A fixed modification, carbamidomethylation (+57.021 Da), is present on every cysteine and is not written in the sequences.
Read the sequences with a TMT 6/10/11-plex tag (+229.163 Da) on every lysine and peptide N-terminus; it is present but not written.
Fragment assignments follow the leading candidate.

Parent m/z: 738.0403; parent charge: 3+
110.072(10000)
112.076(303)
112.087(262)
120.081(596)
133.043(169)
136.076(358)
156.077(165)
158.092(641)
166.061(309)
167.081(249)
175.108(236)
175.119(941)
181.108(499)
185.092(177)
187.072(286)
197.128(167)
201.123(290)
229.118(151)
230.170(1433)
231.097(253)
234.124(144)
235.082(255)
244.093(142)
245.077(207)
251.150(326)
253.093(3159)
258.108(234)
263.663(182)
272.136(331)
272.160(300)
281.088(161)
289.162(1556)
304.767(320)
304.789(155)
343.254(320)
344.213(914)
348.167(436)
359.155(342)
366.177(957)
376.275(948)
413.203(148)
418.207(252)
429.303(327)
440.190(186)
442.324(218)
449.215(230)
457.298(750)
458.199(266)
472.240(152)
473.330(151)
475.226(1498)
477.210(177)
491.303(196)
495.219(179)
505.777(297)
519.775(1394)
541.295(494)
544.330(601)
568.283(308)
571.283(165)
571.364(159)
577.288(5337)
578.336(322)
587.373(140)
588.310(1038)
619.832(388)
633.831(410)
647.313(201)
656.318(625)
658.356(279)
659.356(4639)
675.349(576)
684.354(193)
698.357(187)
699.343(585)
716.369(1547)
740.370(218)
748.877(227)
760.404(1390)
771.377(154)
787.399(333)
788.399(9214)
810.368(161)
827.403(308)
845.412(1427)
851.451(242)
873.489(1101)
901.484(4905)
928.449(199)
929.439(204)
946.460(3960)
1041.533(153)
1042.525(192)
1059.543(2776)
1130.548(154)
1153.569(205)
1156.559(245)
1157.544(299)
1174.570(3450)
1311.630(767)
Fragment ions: y1 = 175.12 | y3 = 289.16 | y4 = 418.21 | y5 = 475.23 | y6 = 588.31 | y7 = 716.37 | y8 = 845.41 | y9 = 946.46 | y10 = 1059.54 | y11 = 1174.57 | y12 = 1311.63 | y12++ = 656.32 | b1 = 344.21 | b2 = 457.30 | b3 = 544.33 | b4 = 659.36 | b5 = 788.40 | b6 = 901.48 | b7++ = 519.78 | b8 = 1153.57 | b8++ = 577.29 | b9++ = 633.83 | b10++ = 684.35 | b11++ = 748.88 | y1-NH3 = 158.09 | y3-NH3 = 272.14 | y5-NH3 = 458.20 | y6-NH3 = 571.28 | y7-H2O = 698.36 | y7-NH3 = 699.34 | y8-H2O = 827.40 | y9-H2O = 928.45 | y9-NH3 = 929.44 | y10-H2O = 1041.53 | y10-NH3 = 1042.53 | y11-H2O = 1156.56 | y11-NH3 = 1157.54 | y12-H2O++ = 647.31 | b5-NH3 = 771.38 | b8-H2O++ = 568.28 | b10-H2O++ = 675.35 | a2 = 429.30 | a5 = 760.40 | a6 = 873.49 | internal-GE = 187.07 | internal-LS = 201.12 | internal-DI = 229.12 | internal-TE = 231.10 | internal-GEG = 244.09 | internal-DE = 245.08 | internal-IH = 251.15 | internal-HD = 253.09 | internal-EQ = 258.11 | internal-TEQ = 359.16 | internal-IHD = 366.18 | internal-ITEQ = 472.24 | internal-DEIH = 495.22 | Imm-H = 110.07 | Imm-R-NH3 = 112.09 | tag ion = 230.17
Interpretation: NLSDEIHDITEQLGEGGR - 0.99
Molecular formula: C89[13C]4H151N26[15N]O35
Share of listed intensity explained: 87%
Bond coverage: 16 of 17
From protein: Myosin (A0A023PPQ5)
Position in protein: 1504-1521
Precursor neutral mass: 2211.099 Da
Residues the ladder does not order: none

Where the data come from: Organism of origin: Platynereis dumerilii. Experimental condition: material: head; time: immature; mixed in run: new moon and free-running full moon, immature heads. Proteolytic enzyme: trypsin. The instrument in this experiment was Q Exactive; ions were fragmented by HCD.